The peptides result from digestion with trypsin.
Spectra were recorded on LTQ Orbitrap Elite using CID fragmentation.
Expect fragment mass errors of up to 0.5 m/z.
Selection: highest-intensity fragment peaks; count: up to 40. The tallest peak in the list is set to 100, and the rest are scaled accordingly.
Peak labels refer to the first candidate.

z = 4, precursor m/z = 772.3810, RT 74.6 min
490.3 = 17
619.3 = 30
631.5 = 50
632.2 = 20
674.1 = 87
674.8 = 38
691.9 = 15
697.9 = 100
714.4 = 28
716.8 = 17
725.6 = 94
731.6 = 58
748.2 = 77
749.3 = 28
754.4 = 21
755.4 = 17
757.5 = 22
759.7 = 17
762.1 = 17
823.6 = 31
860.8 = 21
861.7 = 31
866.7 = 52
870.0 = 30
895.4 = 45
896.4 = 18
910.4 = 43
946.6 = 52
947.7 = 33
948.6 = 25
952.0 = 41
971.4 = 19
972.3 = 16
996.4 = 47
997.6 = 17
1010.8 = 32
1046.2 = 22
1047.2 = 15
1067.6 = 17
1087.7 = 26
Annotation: y4 = 490.3; y5 +E = 619.3; y6 +E = 748.2; y7 +F = 895.4; y8 +T = 996.4; y9 +A = 1067.6; b15^2 = 861.7; b16^2 +K(+42.01) = 946.6; b17^2 +Q = 1010.8; b17^3 = 674.1; b18^2 +A = 1046.2; b18^3 = 697.9; b19^3 +T = 731.6; b21^3 +FE = 823.6; b22^3 +E = 866.7; b23^3 +M = 910.4; b5-NH3 = 632.2; b19-H2O^2 = 1087.7; y6 M+1 = 749.3; y7 M+1 = 896.4; y8 M+1 = 997.6
Best match: TDK(+42.01)VYYHHTGHIGGIK(+42.01)QATFEEMIAR
Reliability: 0.25
Observed mass: 3085.495 Da